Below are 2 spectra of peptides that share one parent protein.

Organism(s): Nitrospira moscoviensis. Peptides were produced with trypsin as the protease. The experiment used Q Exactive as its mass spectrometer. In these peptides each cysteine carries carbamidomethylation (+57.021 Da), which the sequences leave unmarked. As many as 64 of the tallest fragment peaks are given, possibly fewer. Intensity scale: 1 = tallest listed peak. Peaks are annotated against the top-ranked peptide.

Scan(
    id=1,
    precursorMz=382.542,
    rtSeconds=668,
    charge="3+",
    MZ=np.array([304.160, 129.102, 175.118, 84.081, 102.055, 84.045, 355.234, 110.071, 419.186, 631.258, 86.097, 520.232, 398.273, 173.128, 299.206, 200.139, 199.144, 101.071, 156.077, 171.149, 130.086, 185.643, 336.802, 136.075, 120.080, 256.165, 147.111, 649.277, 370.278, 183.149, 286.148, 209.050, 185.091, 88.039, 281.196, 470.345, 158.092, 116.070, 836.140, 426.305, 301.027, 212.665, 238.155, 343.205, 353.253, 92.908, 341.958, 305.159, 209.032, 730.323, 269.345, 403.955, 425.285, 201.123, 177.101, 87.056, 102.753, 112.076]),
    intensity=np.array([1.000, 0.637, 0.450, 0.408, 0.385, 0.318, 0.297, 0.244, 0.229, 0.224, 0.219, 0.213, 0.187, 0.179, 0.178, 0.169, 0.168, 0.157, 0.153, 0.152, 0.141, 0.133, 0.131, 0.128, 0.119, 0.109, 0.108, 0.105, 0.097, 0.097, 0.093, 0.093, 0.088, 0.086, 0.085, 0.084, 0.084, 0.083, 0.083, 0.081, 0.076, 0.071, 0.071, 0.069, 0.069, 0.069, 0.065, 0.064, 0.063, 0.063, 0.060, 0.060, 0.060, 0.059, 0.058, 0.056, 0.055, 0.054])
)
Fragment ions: 84.045: E-H2O immonium, 84.081: K-NH3 immonium, 88.039: D immonium, 102.055: E immonium, 158.092: y1-NH3, 175.118: y1, 200.139: b2, 281.196: b3-H2O, 286.148: y2-H2O, 299.206: b3, 304.160: y2, 370.278: a4, 398.273: b4, 419.186: y3, 426.305: internal KVVV, 520.232: y4, 631.258: y5-H2O, 649.277: y5
Top hit: AKVVVETDER 99%

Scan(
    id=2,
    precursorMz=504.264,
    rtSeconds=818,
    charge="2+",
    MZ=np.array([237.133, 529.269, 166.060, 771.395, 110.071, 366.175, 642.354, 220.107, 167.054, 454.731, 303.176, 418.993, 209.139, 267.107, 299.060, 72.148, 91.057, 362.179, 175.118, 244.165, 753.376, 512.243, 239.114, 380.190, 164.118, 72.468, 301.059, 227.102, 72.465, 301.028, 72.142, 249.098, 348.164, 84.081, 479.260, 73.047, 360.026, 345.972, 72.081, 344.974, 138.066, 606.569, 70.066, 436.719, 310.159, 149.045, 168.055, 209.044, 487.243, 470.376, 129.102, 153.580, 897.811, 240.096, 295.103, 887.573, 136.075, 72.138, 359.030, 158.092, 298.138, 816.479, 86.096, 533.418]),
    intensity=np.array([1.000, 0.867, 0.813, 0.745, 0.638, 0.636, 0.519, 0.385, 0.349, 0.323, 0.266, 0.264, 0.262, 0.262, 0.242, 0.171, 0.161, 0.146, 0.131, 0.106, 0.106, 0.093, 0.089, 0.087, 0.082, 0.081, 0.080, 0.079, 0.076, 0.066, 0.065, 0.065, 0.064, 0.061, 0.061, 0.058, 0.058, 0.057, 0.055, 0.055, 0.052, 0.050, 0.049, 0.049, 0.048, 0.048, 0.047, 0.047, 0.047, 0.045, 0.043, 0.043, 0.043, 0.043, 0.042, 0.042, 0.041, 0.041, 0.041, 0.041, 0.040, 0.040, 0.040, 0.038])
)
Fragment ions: 70.066: P immonium, 72.081: V immonium, 86.096: L/I immonium, 110.071: H immonium, 158.092: y1-NH3, 175.118: y1, 209.139: a2, 227.102: internal PE, 237.133: b2, 239.114: internal HE-CO, 249.098: internal HE-H2O, 267.107: internal HE, 298.138: internal PEA, 303.176: y3, 348.164: b3-H2O, 362.179: internal HEI-H2O, 366.175: b3, 380.190: internal HEI, 454.731: y8^2, 479.260: b4, 512.243: y5-NH3, 529.269: y5, 642.354: y6, 771.395: y7
Top hit: VHEIPEAGR 99%

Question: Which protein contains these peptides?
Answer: DNA gyrase subunit A (gyrA, A0A0K2G694).

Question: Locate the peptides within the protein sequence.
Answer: AKVVVETDER (243-252), VHEIPEAGR (570-578).

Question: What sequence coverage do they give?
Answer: The coverage comes to 19 of 824 residues, or 2%.